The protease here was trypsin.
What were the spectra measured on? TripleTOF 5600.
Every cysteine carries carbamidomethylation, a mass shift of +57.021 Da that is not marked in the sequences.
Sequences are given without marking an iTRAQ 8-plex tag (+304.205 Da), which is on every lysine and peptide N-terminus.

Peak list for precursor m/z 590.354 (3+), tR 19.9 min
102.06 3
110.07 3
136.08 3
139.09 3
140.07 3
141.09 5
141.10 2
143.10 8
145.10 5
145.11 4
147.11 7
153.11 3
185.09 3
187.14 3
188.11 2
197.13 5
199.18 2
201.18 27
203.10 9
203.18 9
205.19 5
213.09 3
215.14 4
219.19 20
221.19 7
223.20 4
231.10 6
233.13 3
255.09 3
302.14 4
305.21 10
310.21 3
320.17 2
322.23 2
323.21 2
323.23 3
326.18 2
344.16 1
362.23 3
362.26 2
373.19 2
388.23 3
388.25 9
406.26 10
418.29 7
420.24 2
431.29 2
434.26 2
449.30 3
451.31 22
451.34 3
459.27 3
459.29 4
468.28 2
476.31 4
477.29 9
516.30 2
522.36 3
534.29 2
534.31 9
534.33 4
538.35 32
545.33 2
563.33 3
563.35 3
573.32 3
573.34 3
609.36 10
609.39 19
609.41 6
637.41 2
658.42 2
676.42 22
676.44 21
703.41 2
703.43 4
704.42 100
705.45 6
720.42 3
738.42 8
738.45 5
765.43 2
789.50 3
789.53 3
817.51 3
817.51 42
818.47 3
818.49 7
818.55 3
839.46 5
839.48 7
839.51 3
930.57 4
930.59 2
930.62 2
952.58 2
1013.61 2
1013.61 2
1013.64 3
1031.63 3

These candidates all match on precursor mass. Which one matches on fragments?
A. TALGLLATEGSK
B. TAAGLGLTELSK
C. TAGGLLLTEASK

Option: C; peptide: TAGGLLLTEASK.

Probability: 0.99
Fragment ions: 197.13 int. LT-H2O; 203.10 int. TE-CO; 215.14 int. LT; 231.10 int. TE; 305.21 intact tag; 406.26 b1; 420.24 y5 2+; 449.30 a2; 451.31 y1; 459.29 b2-H2O; 468.28 y6-NH3 2+; 477.29 b2; 516.30 b3-H2O; 534.31 b3; 538.35 y2; 573.34 b4-H2O; 609.36 y9-H2O 2+; 609.39 y3; 704.42 b5; 720.42 y4-H2O; 738.42 y4; 817.51 b6; 839.48 y5; 930.59 b7; 952.58 y6; 1013.64 b8-H2O; 1031.63 b8